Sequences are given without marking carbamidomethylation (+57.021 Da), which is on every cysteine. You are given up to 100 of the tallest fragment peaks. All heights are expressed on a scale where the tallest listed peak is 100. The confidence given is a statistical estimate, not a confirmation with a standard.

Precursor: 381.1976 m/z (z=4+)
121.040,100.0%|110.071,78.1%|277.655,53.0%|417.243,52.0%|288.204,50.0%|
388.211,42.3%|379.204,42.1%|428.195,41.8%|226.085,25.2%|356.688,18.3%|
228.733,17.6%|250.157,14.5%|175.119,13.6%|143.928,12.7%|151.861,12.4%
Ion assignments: 110.071 Imm-H; 175.119 y1; 277.655 y4 2+; 288.204 y2; 379.204 b6-H3PO4 2+; 417.243 y3; 428.195 b6 2+
Peptide call: RRS[Phospho]FIDLHELR
Estimated probability: 99%
Runners-up: none close
Modifications: phosphorylation on S3 | Molecular formula: C63H105N22O20P | Precursor error: -0.0 ppm | Bonds covered: 5 of 10 | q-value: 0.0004 | Source protein: CRC domain-containing protein (CELE_ZK287.1, Q23460) | Residues: 410-420 | Protein's organism: Caenorhabditis elegans | Precursor neutral mass: 1520.761 Da | Stretches of unproven order: R1-D6

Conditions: Species of origin: Caenorhabditis elegans. Experimental condition: material: whole animals, neuronal proteins labelled by TurboID; genotype: pan-neuronal pkc-1(A160E) gain of function; pan-neuronal TurboID; time: young adult; extract: streptavidin-enriched proteins, phosphopeptides. The protease here was trypsin. Which instrument and fragmentation? Q Exactive HF and HCD.